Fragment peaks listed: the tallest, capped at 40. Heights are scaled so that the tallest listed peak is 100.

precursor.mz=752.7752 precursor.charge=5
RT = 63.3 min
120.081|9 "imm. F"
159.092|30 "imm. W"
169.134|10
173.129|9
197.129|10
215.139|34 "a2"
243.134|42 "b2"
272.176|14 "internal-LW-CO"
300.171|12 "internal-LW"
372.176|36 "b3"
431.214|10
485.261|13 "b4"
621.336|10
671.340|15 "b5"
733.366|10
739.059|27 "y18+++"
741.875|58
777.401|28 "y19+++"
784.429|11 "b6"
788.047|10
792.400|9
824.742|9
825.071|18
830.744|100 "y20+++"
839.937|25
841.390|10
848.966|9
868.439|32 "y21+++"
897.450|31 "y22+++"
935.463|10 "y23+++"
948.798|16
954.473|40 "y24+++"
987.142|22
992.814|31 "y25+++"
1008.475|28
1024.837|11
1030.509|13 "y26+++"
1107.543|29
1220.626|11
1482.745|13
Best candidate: LEELWLDGNSLC[+57.0215]DTFRDQSTYISAIRERFPK
Certainty: good, 90%
Alternative assignments: none
Modifications: carbamidomethylation on C12
Monoisotopic mass: 3758.8363 Da
Precursor mass error: +0.9 ppm
Matched intensity: 61%
Bonds covered: 12 of 30
Protein: Nuclear RNA export factor 1 (NXF1, Q9UBU9)
Position in protein: 317-347
Organism: Homo sapiens
Observed mass: 3758.840 Da
Order not shown by the fragments: L1-E2, T14-K31

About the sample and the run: Species sampled: Homo sapiens. Conditions of this sample: strain: HEK293; material: cells; extract: total proteome; method: SILAC labelling; fraction: 03. Enzymatic digestion was performed using trypsin. The fragmentation method was HCD.